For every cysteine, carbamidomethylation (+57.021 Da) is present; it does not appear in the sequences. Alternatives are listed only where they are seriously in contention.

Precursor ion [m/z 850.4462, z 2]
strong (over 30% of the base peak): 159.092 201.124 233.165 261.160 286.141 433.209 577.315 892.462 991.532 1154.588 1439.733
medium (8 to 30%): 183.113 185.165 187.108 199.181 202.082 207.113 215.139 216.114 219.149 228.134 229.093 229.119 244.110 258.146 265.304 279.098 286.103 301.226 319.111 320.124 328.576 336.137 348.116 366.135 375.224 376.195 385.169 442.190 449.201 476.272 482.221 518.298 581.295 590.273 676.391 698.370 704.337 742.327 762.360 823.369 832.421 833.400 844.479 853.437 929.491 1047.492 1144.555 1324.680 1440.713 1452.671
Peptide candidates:
1. FLDGIYVSEVTTVEK (0.99)
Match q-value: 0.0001 | Order not fixed by the main ion series: F1-L2, D3-G4, S8-E9, V13-K15
Labelled peaks:
375.224,y3+
476.272,y4+
577.315,y5+
676.391,y6+
892.462,y8+
991.532,y9+
1154.588,y10+
1439.733,y13+
261.160,b2+
433.209,b4+
258.146,y2-H2O+
233.165,a2+
286.141,internal-LDG
449.201,internal-DGIY

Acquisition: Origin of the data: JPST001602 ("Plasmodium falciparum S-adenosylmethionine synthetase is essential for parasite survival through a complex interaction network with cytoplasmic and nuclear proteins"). Conditions of this sample: organism: Plasmodium falciparum; strain: NF54; extract: streptavidin pull-down of biotinylated proteins; method: nanoLC-MS/MS Orbitrap Exploris 480 DDA positive mode. Digestion was done with trypsin. The experiment used HCD for fragmentation.